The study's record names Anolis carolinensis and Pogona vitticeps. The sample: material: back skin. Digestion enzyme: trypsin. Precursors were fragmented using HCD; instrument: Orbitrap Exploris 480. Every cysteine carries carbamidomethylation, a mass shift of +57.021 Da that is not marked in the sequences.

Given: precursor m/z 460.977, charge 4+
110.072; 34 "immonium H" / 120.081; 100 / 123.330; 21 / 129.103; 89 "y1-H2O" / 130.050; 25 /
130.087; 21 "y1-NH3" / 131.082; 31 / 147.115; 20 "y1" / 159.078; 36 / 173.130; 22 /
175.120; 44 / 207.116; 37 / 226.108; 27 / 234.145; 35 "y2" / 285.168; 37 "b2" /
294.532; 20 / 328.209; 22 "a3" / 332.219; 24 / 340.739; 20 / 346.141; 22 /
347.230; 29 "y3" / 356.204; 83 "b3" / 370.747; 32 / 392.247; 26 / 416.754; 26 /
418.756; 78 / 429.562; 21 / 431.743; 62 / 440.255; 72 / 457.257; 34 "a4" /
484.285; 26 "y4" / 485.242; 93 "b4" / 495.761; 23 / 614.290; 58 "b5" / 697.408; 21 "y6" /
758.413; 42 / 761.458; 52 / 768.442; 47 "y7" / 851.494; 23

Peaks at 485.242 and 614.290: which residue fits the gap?
Difference 129.048, in line with glutamate (E) (residue mass 129.043).

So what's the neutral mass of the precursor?
With 1.00728 as the proton mass, (m/z − 1.00728) × 4 = 1839.879 Da.

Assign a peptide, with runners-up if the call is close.
RQAEESDEQANVHLSK - 0.99